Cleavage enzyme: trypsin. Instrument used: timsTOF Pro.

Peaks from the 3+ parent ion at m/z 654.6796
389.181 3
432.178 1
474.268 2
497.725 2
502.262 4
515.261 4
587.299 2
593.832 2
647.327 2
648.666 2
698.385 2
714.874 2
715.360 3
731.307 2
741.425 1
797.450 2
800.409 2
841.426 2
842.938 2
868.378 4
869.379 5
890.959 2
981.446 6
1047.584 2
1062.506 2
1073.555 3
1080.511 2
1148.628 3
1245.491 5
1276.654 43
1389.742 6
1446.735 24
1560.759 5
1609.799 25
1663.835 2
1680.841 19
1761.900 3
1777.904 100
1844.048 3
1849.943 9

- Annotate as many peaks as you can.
  y6 at 731.307; y7 +H at 868.378; y8 +L at 981.446; y9 +V at 1080.511; y11 +PV at 1276.654; y12 +I at 1389.742; y13 +G at 1446.735; y14 +Y at 1609.799; y15 +A at 1680.841; y16 +P at 1777.904; y9-H2O at 1062.506; y13-H2O++ at 714.874; y13-NH3++ at 715.360; y15-NH3 at 1663.835; precursor-H2O+++ at 648.666; int(PAYG) at 389.181; int(PAYGI) at 502.262

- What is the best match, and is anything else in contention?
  {"IAPAYGIPVVLHTDHC[Carbamidomethyl]AK": "99%"}

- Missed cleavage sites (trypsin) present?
  Zero.